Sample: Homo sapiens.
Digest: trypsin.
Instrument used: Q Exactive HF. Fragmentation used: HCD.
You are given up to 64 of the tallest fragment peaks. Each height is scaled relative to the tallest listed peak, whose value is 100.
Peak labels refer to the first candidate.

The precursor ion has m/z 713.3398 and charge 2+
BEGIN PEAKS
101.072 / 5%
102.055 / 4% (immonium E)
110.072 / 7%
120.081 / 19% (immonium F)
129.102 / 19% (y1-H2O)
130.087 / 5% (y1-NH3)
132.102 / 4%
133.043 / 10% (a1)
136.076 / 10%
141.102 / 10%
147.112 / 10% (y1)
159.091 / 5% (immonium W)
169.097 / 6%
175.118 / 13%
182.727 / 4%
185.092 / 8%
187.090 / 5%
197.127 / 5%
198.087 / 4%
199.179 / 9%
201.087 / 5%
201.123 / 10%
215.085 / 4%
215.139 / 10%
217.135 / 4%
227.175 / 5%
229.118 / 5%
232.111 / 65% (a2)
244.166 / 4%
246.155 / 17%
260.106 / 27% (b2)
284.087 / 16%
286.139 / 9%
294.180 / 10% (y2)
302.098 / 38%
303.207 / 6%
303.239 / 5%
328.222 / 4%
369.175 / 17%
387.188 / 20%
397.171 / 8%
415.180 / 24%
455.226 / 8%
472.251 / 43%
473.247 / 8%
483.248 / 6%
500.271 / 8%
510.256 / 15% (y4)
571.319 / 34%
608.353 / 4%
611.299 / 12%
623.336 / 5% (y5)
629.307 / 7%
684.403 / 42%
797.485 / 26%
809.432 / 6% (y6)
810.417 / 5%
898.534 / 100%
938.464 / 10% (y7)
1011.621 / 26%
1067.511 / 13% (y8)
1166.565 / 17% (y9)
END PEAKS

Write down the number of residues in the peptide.
It contains 11 residues.

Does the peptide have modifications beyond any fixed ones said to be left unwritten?
Yes, it has carbamidomethylation on C1.

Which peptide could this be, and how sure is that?
C(cam)VVEEWLSEFK
Conf.: 0.99
Likely interfering peptide: EGDLITLLVPEAR, 2+, precursor 713.40. Ions: y1 175.118, y2 246.155, b3 302.098, b4 415.180, y4 472.251, y5 571.319, y6 684.403, y7 797.485, y8 898.534, y9 1011.621